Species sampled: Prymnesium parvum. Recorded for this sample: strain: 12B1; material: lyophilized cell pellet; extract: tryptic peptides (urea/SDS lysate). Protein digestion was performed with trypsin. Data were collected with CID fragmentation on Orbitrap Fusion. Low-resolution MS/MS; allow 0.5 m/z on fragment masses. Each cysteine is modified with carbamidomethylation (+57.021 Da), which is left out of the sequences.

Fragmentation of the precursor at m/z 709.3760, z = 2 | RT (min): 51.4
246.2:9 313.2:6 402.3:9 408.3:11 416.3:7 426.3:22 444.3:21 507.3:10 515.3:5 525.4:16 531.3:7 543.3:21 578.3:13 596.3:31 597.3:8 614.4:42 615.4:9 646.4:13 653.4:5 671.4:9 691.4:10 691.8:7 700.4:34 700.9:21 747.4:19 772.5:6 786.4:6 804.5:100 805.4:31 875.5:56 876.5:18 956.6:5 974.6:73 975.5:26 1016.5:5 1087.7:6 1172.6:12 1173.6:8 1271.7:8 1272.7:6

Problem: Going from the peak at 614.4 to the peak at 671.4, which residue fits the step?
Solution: The separation is 57.0, consistent with glycine (G) at residue mass 57.0.

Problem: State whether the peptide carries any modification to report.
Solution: No, nothing to report.

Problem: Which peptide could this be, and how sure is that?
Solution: AASTIVAGTDEGVVK
Match probability: 99%

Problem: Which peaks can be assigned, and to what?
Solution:
| m/z | ion |
|---|---|
| 246.2 | y2 |
| 313.2 | b4-H2O |
| 402.3 | y4 |
| 416.3 | a5 |
| 426.3 | b5-H2O |
| 444.3 | b5 |
| 515.3 | a6 |
| 525.4 | b6-H2O |
| 531.3 | y5 |
| 543.3 | b6 |
| 596.3 | b7-H2O |
| 597.3 | b7-H2O iso1 |
| 614.4 | b7 |
| 615.4 | b7 iso1 |
| 646.4 | y6 |
| 653.4 | b8-H2O |
| 671.4 | b8 |
| 700.4 | precursor-H2O^2 |
| 747.4 | y7 |
| 772.5 | b9 |
| 786.4 | y8-H2O |
| 804.5 | y8 |
| 805.4 | y8 iso1 |
| 875.5 | y9 |
| 876.5 | y9 iso1 |
| 956.6 | y10-H2O |
| 974.6 | y10 |
| 975.5 | y10 iso1 |
| 1016.5 | b11 |
| 1087.7 | y11 |
| 1172.6 | b13 |
| 1173.6 | b13 iso1 |
| 1271.7 | b14 |
| 1272.7 | b14 iso1 |

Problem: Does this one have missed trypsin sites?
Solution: No site was missed.